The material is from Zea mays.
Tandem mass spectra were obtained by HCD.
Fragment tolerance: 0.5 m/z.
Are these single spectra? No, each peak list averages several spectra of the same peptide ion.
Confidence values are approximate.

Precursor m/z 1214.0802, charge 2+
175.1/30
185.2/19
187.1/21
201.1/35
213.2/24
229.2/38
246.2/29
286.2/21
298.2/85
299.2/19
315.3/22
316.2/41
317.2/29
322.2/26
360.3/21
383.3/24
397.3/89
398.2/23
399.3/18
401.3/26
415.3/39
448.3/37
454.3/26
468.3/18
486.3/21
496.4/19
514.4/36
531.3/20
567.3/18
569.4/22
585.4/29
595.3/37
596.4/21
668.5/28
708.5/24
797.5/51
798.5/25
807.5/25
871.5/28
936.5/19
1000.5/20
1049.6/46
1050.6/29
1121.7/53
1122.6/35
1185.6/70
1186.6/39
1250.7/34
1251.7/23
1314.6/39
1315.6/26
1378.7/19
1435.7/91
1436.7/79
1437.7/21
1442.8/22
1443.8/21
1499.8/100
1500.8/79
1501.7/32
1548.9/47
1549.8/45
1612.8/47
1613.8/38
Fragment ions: 175.1 is y1+ | 246.2 is y2+ | 317.2 is y3+ | 448.3 is y4+ | 595.3 is y5+ | 708.5 is y6+ | 871.5 is y7+ | 1000.5 is y8+ | 1185.6 is y10+ | 1314.6 is y11+ | 1442.8 is y12+ | 1499.8 is y13+ | 1612.8 is y14+ | 229.2 is b2+ | 316.2 is b3+ | 415.3 is b4+ | 514.4 is b5+ | 585.4 is b6+ | 298.2 is b3-H2O+ | 397.3 is b4-H2O+ | 496.4 is b5-H2O+ | 567.3 is b6-H2O+ | 668.5 is b7-H2O+ | 797.5 is b8-H2O+ | 201.1 is a2+ | 486.3 is a5+ | 398.2 is b4-H2O+ isotope | 798.5 is b8-H2O+ isotope | 1186.6 is y10+ isotope | 1315.6 is y11+ isotope | 1443.8 is y12+ isotope | 1500.8 is y13+ isotope | 1613.8 is y14+ isotope
Peptide: DLSVVATEIGQEGQEYLM[+15.9949]MAAR (90%); DLSVVATEIGQEGQEYLMM[+15.9949]AAR (10%)
The peaks do not settle the modification site.
Share of listed intensity explained: 58% | Order taken from the database: D1-L2, T7-E8, G13-Q14